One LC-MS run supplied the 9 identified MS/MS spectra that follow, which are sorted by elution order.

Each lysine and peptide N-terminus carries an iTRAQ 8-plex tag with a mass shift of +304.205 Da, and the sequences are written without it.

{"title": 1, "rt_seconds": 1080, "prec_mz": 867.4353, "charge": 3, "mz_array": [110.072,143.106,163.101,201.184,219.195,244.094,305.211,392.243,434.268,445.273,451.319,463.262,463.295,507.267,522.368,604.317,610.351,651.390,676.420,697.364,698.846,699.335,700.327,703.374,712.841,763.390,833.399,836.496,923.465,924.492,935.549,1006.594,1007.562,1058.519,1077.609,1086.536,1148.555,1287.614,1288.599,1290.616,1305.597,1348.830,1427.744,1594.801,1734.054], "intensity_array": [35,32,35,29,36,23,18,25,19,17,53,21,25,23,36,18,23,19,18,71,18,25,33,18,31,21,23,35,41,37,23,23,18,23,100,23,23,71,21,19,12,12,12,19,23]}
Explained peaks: 451.319 y1 +K, 651.390 y3 +EA, 935.549 y6 +VAN, 1006.594 y7 +A, 1077.609 y8 +A, 392.243 b1 +S, 610.351 b3 +AF, 923.465 b6 +SPE, 1086.536 b7 +Y, 1287.614 b9 +SN, 712.841 b10²⁺ +H, 1594.801 b12 +VA, 833.399 b13²⁺ +A, 445.273 b2-H2O, 244.094 internal NE, 110.072 H immonium, 305.211 whole tag
ID: SAFSPEYSNHVAAVANEAK
Confidence in the match: confident

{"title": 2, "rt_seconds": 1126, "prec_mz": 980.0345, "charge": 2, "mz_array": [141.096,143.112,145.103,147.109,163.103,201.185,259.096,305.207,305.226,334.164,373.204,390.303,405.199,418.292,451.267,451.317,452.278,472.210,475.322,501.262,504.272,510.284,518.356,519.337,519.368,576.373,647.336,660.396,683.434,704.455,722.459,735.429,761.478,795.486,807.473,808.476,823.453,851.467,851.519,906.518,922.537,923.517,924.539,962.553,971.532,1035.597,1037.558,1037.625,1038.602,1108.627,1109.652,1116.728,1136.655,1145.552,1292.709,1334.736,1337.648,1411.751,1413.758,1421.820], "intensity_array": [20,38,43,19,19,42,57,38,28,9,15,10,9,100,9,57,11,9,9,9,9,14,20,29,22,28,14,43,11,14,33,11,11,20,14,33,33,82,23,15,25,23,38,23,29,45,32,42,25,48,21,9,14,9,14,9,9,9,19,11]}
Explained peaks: 451.317 y1 +K, 851.467 y5, 1035.597 y7 +LA, 1136.655 y8 +T, 1413.758 y10 +NY, 418.292 b1 +L, 660.396 b3 +QN, 823.453 b4 +Y, 1108.627 b7 +TLA, 1334.736 b9 +PE, 390.303 a1, 518.356 a2, 971.532 prec-NH3²⁺
ID: LQNYTLAPESSK
Confidence in the match: confident

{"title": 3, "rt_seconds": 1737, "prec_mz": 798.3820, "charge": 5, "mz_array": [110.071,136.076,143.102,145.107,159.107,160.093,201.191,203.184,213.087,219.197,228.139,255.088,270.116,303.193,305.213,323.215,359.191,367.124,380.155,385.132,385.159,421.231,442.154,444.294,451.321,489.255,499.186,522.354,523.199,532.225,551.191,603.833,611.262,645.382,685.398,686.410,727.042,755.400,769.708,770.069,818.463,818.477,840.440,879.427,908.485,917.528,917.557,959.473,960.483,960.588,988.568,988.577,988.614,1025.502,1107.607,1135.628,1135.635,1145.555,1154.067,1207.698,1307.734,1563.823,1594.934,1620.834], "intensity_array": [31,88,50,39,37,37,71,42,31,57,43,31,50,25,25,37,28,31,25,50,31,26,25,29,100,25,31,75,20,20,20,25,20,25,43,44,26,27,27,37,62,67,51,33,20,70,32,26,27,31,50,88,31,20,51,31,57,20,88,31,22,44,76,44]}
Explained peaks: 451.321 y1 +K, 522.354 y2 +A, 818.463 b4, 917.528 b5 +V, 988.577 b6 +A, 1135.635 b7 +F, 603.833 b8²⁺ +A, 1307.734 b9 +T, 1620.834 b12 +ANQ, 1025.502 b15²⁺ +HYE, 1154.067 b17²⁺ +QE, 769.708 b17³⁺, 686.410 b3-NH3, 1145.555 b17-NH3²⁺, 385.132 internal PDGD, 442.154 internal PDGDG, 110.071 H immonium, 136.076 Y immonium, 305.213 whole tag
ID: RIEDVAFATANQHYEQEPDGDGGSAVQLYAK
Confidence in the match: fairly confident

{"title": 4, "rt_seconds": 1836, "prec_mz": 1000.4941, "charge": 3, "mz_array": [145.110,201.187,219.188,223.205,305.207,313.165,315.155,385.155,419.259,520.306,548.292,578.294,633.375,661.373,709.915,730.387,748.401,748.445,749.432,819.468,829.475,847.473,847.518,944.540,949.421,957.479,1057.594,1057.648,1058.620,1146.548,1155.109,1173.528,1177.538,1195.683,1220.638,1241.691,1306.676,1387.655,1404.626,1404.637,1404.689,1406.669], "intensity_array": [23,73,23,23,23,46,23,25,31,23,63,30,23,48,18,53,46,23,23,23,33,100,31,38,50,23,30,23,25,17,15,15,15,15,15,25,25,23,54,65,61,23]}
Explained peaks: 949.421 y9, 1404.637 y13, 548.292 b3 +GGE, 661.373 b4 +L, 748.401 b5 +S, 847.473 b6 +V, 1057.594 b8 +PI, 1241.691 b10 +PS, 730.387 b5-H2O, 829.475 b6-H2O, 520.306 a3, 305.207 whole tag
ID: GGELSVPIPSQPEPMNIENQTSASGR
Confidence in the match: fairly confident

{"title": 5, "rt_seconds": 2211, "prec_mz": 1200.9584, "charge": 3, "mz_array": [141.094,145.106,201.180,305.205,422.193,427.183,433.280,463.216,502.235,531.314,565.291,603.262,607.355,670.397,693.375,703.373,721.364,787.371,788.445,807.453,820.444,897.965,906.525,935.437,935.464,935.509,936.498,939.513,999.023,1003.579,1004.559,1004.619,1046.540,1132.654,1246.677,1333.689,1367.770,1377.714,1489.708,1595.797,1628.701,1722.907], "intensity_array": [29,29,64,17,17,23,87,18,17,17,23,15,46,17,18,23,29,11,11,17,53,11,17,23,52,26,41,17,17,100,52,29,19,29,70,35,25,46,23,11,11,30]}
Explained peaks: 607.355 y5, 906.525 y8 +VSL, 1003.579 y9 +P, 1132.654 y10 +E, 1246.677 y11 +N, 1377.714 y12 +M, 1333.689 y21²⁺, 721.364 b4, 820.444 b5 +V, 935.464 b6 +D, 1367.770 b7 +K, 1722.907 b10 +PEE, 1489.708 y13-NH3, 703.373 b4-H2O, 788.445 b9-H2O²⁺, 427.183 internal PEEA
ID: QNSSVDKPEEATTVEMNEPVSLTFALR
Confidence in the match: fairly confident

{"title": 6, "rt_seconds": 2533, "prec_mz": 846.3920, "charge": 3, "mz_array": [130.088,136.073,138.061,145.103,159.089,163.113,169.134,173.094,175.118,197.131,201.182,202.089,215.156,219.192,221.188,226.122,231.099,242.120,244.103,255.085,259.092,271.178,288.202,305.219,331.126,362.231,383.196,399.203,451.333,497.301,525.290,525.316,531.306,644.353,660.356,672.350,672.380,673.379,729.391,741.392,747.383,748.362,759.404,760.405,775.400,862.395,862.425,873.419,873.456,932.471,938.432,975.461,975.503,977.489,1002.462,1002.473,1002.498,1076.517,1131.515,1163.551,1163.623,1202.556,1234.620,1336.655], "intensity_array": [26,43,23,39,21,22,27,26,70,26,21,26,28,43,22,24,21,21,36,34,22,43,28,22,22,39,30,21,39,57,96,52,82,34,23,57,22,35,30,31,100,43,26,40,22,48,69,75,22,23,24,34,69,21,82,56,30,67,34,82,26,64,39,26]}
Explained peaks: 175.118 y1 +R, 288.202 y2 +L, 531.306 y4 +GW, 660.356 y5 +E, 747.383 y6 +S, 862.395 y7 +D, 975.503 y8 +L, 1076.517 y9 +T, 1163.551 y10 +S, 1234.620 y11 +A, 362.231 b1 +G, 525.290 b2 +Y, 672.350 b3 +F, 759.404 b4 +S, 873.456 b5 +N, 1002.473 b6 +E, 1131.515 b7 +E, 1202.556 b8 +A, 271.178 y2-NH3, 741.392 b4-H2O, 497.301 a2, 259.092 internal EE, 136.073 Y immonium, 159.089 W immonium
ID: GYFSNEEATASTLDSEGWLR
Confidence in the match: confident

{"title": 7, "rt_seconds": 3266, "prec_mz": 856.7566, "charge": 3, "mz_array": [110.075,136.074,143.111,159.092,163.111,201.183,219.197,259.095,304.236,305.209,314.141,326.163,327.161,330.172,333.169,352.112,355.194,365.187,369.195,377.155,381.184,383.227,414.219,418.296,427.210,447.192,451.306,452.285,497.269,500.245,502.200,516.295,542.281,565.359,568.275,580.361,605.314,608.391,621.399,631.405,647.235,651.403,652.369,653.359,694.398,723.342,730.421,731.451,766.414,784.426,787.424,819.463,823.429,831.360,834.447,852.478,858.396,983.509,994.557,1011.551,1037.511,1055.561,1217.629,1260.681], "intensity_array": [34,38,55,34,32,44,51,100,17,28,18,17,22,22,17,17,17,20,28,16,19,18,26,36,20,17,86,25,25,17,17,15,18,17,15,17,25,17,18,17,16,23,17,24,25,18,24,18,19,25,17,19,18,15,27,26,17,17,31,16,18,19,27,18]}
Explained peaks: 784.426 y4, 994.557 y6 +PI, 452.285 b1 +F, 565.359 b2 +L, 694.398 b3 +E, 852.478 b5 +AS, 983.509 b6 +M, 1217.629 b8 +AY, 766.414 y4-H2O, 136.074 Y immonium
ID: FLEASMAYVSGNPIMSDK
Confidence in the match: fairly confident

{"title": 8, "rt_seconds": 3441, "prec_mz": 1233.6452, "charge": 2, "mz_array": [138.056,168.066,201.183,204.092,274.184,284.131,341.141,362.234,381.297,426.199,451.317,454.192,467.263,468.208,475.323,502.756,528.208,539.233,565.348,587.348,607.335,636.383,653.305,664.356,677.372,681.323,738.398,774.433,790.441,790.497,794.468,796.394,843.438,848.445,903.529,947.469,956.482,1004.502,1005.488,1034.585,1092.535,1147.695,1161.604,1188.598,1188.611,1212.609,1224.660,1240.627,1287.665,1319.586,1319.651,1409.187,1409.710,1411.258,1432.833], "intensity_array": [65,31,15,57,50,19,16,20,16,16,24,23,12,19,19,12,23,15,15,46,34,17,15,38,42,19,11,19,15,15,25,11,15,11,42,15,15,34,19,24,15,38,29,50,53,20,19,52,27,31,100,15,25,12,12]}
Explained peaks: 274.184 y2 +VR, 1319.651 y12, 362.234 b1 +G, 475.323 b2 +I, 677.372 b4 +SD, 903.529 b6 +II, 1034.585 b7 +M, 1224.660 prec-H2O²⁺
ID: GISDIIMIPGMVNVDFADVR
Confidence in the match: fairly confident

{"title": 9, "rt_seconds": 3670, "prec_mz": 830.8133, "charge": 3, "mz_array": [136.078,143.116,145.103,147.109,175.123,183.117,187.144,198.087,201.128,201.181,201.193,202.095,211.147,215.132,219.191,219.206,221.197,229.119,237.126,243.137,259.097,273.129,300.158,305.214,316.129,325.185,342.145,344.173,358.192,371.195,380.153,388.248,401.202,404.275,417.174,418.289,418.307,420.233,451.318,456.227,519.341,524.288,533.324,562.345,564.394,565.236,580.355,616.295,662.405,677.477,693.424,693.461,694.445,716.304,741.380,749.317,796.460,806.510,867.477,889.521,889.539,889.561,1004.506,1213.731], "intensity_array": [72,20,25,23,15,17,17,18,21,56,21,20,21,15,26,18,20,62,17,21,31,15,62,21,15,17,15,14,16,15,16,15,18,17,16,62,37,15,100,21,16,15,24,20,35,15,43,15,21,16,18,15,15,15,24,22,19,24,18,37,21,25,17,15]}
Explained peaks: 451.318 y1 +K, 564.394 y2 +L, 677.477 y3 +I, 806.510 y4 +E, 418.289 b1 +L, 662.405 b3 +PF, 889.539 b5 +LN, 1213.731 b8 +PLN
ID: LPFLNPLNMLQVEILK
Confidence in the match: fairly confident

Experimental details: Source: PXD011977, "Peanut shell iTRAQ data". The material is from Arachis hypogaea. Proteolysis was carried out with trypsin. Acquisition was done on TripleTOF 5600.